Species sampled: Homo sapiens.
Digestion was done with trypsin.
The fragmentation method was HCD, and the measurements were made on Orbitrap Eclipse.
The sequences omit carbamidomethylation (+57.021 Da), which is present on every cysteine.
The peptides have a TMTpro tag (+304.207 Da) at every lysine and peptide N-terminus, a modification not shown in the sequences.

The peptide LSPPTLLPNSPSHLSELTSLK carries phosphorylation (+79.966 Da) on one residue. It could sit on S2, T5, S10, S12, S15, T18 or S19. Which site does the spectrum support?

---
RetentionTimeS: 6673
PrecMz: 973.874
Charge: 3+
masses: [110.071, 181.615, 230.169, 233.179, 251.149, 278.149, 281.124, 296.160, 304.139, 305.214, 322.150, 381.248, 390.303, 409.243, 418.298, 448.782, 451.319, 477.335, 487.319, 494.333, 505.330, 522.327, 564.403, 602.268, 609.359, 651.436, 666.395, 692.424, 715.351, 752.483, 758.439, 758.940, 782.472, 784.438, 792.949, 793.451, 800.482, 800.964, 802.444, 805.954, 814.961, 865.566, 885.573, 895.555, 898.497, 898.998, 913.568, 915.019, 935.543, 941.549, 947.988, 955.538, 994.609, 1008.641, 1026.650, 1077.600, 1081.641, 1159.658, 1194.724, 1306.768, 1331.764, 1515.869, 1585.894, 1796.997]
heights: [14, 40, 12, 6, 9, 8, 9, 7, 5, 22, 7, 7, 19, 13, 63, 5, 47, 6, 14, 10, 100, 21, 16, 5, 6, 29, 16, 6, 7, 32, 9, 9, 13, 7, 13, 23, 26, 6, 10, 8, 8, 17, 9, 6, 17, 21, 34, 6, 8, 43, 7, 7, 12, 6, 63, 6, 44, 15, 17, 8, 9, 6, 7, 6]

Localized to S10: LSPPTLLPNS[Phospho]PSHLSELTSLK. The signal assigned to y11++ at 758.439 and y11 at 1515.869 is compatible with S10 and not with S12. Placement on S10 fits b5 at 800.482, b6 at 913.568 and b7 at 1026.650; placement on T5 does not. The observation of y9++ at 666.395, y7 at 1081.641 and y8 at 1194.724 is consistent with S10 and inconsistent with S15.

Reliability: near certain
What each peak is: imm. H = 110.071, internal HL = 251.149, internal PPT-H2O = 278.149, internal PPT = 296.160, internal PSH-H2O = 304.139, cleaved tag = 305.214, internal PSH = 322.150, a1 = 390.303, internal PPTL = 409.243, b1 = 418.298, y1 = 451.319, a2 = 477.335, b2-H2O = 487.319, b2 = 505.330, internal PPTLL = 522.327, y2 = 564.403, y3 = 651.436, y9++ = 666.395, y4 = 752.483, y11++ = 758.439, y11++ isotope = 758.940, b5-H2O = 782.472, y12-H3PO4++ = 792.949, y12-H3PO4++ isotope = 793.451, b5 = 800.482, y5 = 865.566, a6 = 885.573, b6-H2O = 895.555, y14-H3PO4++ = 898.497, y14-H3PO4++ isotope = 898.998, b6 = 913.568, y6 = 994.609, b7-H2O = 1008.641, b7 = 1026.650, y7 = 1081.641, y8 = 1194.724, b10-H3PO4 = 1306.768, y11 = 1515.869